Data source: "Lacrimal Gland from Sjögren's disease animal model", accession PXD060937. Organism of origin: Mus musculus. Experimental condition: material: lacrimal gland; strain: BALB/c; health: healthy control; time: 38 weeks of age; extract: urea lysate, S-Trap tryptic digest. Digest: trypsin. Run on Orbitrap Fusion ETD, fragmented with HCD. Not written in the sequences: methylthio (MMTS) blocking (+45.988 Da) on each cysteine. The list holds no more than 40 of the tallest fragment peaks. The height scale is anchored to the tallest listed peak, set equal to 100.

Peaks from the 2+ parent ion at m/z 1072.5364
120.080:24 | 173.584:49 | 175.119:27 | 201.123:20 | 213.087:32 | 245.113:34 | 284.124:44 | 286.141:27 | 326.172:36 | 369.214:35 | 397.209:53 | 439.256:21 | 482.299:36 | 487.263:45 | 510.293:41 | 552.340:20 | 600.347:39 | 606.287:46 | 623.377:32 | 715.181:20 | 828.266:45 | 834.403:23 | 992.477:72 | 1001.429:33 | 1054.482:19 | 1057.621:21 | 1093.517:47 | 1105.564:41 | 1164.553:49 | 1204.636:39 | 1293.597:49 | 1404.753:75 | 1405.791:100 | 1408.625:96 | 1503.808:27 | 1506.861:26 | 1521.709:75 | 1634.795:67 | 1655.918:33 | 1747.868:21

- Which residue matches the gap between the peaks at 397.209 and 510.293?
  The gap amounts to 113.084; the matching residue is leucine or isoleucine (L/I) at residue mass 113.084.

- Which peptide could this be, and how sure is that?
  APDIILLDEATSALDTSNER 0.99

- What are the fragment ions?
  m/z 175.119: y1
m/z 213.087: int(PD)
m/z 284.124: b3
m/z 326.172: int(PDI)
m/z 369.214: a4
m/z 397.209: b4
m/z 439.256: int(PDII)
m/z 482.299: a5
m/z 510.293: b5
m/z 552.340: int(PDIIL)
m/z 606.287: y5
m/z 623.377: b6
m/z 834.403: y7
m/z 992.477: y9
m/z 1093.517: y10
m/z 1164.553: y11
m/z 1293.597: y12
m/z 1408.625: y13
m/z 1521.709: y14
m/z 1634.795: y15
m/z 1747.868: y16
Likely also present: GIDVQQVSLVINYDLPTNR (2+, m/z 1072.57): b3 286.141, y4 487.263, y5 600.347, y9 1105.564, y10 1204.636, y12 1404.753